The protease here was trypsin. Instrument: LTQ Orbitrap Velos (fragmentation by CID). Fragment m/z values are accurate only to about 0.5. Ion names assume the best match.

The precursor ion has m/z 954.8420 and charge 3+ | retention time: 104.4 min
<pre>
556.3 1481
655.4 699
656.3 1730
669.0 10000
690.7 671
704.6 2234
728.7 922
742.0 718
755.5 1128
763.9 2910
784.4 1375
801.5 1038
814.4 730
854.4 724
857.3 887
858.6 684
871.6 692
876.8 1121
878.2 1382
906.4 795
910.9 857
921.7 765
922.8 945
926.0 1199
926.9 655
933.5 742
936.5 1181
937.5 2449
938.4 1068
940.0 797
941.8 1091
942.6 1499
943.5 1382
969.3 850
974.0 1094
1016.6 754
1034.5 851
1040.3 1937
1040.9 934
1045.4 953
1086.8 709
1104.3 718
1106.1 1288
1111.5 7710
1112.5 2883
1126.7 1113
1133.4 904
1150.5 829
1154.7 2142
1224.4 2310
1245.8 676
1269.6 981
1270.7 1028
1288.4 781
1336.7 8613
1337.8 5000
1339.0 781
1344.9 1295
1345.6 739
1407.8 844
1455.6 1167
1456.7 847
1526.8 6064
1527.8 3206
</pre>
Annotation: y_8 at 814.4 | y_11 at 1111.5 | y_11++ at 556.3 | y_13 at 1336.7 | y_13++ at 669.0 | y_14 at 1407.8 | y_14++ at 704.6 | y_19++ at 1040.3 | y_20++ at 1104.3 | b_7 at 656.3 | b_8 at 784.4 | b_12 at 1269.6 | b_13 at 1455.6 | b_13++ at 728.7 | b_14 at 1526.8 | b_14++ at 763.9 | b_16++ at 876.8 | b_23++ at 1224.4 | b_25++ at 1288.4 | b_26++ at 1344.9 | b_11-H2O at 1150.5 | y_11 M+1 at 1112.5 | y_13 M+1 at 1337.8 | b_13 M+1 at 1456.7 | b_14 M+1 at 1527.8
Best candidate: ELAAEAAKPTWTWAPQPEATALLGAIR
Match confidence: 0.90
Competing matches: none in contention
Explained intensity: 64%
Cleavages seen: 10 of 26
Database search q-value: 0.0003
Observed mass: 2861.504 Da
Residues whose order the peaks leave open: E1-A7, P9-T12, P15-Q16, P17-A19, T20-L23, G24-A25